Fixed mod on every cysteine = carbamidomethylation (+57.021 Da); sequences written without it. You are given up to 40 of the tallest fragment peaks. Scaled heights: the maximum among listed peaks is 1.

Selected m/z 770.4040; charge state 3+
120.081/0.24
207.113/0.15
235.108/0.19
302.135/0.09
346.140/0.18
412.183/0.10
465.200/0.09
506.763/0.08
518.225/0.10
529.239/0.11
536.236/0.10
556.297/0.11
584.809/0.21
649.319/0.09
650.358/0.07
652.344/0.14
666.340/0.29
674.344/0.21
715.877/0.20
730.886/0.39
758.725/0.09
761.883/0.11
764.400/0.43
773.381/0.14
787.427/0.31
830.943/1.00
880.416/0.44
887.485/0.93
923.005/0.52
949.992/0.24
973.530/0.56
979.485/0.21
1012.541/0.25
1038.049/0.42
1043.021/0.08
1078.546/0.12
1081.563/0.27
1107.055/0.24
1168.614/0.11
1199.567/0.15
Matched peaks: 674.344 = y12^2; 730.886 = y13^2 +L; 787.427 = y14^2 +I; 830.943 = y15^2 +S; 887.485 = y16^2 +L; 923.005 = y17^2 +A; 973.530 = y18^2 +T; 1038.049 = y19^2 +E; 1081.563 = y20^2 +S; 235.108 = b2 +FS; 465.200 = b4 +ET; 536.236 = b5 +A; 649.319 = b6 +L; 346.140 = b3-H2O; 518.225 = b5-H2O; 207.113 = a2; 764.400 = precursor-H2O^3; 302.135 = int ETA; 120.081 = imm F
Hits:
1) FSETALSILNSCQASQLGVRK [0.90]
Mods: only the fixed ones
Formula: C98H165N29O33S
Calculated mass: 2308.1845 Da
Precursor mass error: +2.4 ppm
Bond coverage: 9 of 20

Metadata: Sample details: run type: standard. Dissociation method: HCD. No biological sample was used; the peptides were synthesised.